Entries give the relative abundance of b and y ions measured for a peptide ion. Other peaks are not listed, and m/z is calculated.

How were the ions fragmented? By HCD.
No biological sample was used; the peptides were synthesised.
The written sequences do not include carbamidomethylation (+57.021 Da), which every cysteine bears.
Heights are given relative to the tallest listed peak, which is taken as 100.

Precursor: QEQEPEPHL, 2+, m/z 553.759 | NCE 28
258.108	35	b2+
269.161	11	y2+
296.658	12	y5++
366.214	78	y3+
386.167	6	b3+
425.209	3	y7++
488.212	6	b8++
495.256	5	y4+
515.210	5	b4+
592.309	100	y5+
721.352	11	y6+
741.305	3	b6+
849.410	15	y7+
978.453	5	y8+

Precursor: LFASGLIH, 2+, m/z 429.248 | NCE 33
156.077	100	y1+
261.160	18	b2+
269.161	28	y2+
439.266	6	y4+
476.250	6	b5+
526.298	14	y5+
597.336	28	y6+
744.404	9	y7+

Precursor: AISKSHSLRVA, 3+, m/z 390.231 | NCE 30
185.128	9	b2+
341.703	14	y6++
345.224	4	y3+
385.219	24	y7++
449.267	12	y8++
458.309	9	y4+
492.783	100	y9++
540.320	3	b10++
545.341	32	y5+
549.325	13	y10++
682.399	18	y6+
769.432	40	y7+
897.526	1	y8+

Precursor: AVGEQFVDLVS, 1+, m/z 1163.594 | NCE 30
171.113	17	b2+
228.134	18	b3+
357.177	27	b4+
485.235	50	b5+
632.304	100	b6+
731.372	54	b7+
846.399	72	b8+
959.483	51	b9+

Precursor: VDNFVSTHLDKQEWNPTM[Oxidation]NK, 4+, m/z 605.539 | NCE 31
147.113	7	y1+
215.103	38	b2+
261.156	10	y2+
303.649	8	y5++
329.146	13	b3+
360.671	2	y6++
408.191	8	y3+
453.711	2	y7++
476.214	9	b4+
509.239	8	y4+
518.232	1	y8++
552.931	7	y13+++
586.614	2	y14+++
606.292	100	y5+
615.625	13	y15+++
646.309	5	y10++
648.648	14	y16+++
697.670	11	y17+++
703.822	5	y11++
720.334	25	y6+
735.685	12	y18+++
757.368	1	b13++
760.364	10	y12++
763.362	4	b7+
774.027	21	y19+++
828.894	12	y13++
850.407	2	b14++
879.417	9	y14++
900.421	1	b8+
906.414	15	y7+
907.429	7	b15++
922.933	30	y15++
972.468	20	y16++
1035.456	7	y8+
1046.002	3	y17++
1163.515	3	y9+
1519.721	1	y12+

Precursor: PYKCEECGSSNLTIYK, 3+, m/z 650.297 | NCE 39
147.113	63	y1+
195.113	4	b3++
261.123	32	b2+
310.176	100	y2+
339.649	2	b5++
389.218	15	b3+
404.171	4	b6++
423.260	22	y3+
484.186	4	b7++
512.697	4	b8++
524.308	29	y4+
549.249	10	b4+
599.729	2	b10++
637.392	9	y5+
656.750	9	b11++
678.292	10	b5+
751.435	7	y6+
807.334	11	b6+
838.467	10	y7+
925.499	9	y8+
967.365	4	b7+
982.520	10	y9+
1024.386	2	b8+
1111.418	3	b9+
1142.551	3	y10+
1198.450	3	b10+
1312.493	2	b11+

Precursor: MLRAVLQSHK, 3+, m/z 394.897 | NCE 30
147.113	49	y1+
201.120	8	b3++
236.639	9	b4++
245.132	4	b2+
284.172	29	y2+
286.173	11	b5++
306.677	8	y5++
371.204	42	y3+
401.233	17	b3+
469.780	22	y8++
472.270	36	b4+
499.262	34	y4+
526.322	74	y9++
571.338	100	b5+
612.346	34	y5+
684.423	27	b6+
782.452	2	y7+
812.481	3	b7+

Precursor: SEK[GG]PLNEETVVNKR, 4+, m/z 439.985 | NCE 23
175.119	2	y1+
217.082	25	b2+
230.114	12	b3++
258.666	3	y4++
278.640	3	b4++
303.214	1	y2+
308.200	3	y5++
335.182	10	b5++
358.724	14	y6++
363.528	6	y9+++
392.203	5	b6++
417.257	7	y3+
423.246	29	y7++
433.574	43	y11+++
456.725	3	b7++
459.220	26	b3+
487.767	51	y8++
514.286	51	y12+++
516.325	13	y4+
544.788	100	y9++
556.273	4	b4+
601.330	13	y10++
615.394	5	y5+
649.857	26	y11++
669.357	9	b5+
716.441	7	y6+
783.400	2	b6+
845.484	4	y7+

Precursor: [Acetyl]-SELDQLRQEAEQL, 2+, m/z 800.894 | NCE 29
130.050	12	b1+
132.102	8	y1+
259.092	21	b2+
260.160	57	y2+
372.177	62	b3+
389.203	10	y3+
442.727	3	b7++
460.240	8	y4+
487.203	25	b4+
506.757	9	b8++
571.278	39	b9++
589.283	3	y5+
606.796	22	b10++
615.262	16	b5+
671.318	6	b11++
717.341	5	y6+
728.346	19	b6+
735.347	1	b12++
873.442	34	y7+
884.447	48	b7+
986.527	15	y8+
1012.506	27	b8+
1114.585	11	y9+
1141.548	70	b9+
1212.585	87	b10+
1229.612	17	y10+
1341.628	100	b11+
1469.687	6	b12+